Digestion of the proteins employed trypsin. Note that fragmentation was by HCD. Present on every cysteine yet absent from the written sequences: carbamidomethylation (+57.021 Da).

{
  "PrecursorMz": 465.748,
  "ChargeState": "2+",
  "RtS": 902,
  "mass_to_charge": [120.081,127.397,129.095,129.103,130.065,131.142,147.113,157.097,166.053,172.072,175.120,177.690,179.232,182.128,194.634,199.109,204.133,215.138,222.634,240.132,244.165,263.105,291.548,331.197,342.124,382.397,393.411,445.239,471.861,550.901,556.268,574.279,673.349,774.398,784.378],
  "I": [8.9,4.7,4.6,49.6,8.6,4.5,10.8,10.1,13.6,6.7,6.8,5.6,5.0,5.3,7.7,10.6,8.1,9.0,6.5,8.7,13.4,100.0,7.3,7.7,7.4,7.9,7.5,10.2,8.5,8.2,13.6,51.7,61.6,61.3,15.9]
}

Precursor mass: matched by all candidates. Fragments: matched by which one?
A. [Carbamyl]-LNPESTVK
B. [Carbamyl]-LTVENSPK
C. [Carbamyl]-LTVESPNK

Answer: B
Matched b and y fragment ions: 4 for A, 9 for B and 7 for C.

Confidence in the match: firm
Interpreted peaks: 147.113 y1, 244.165 y2, 331.197 y3, 445.239 y4, 574.279 y5, 673.349 y6, 774.398 y7, 157.097 b1, 784.378 b7, 556.268 y5-H2O, 240.132 b2-H2O, 129.103 a1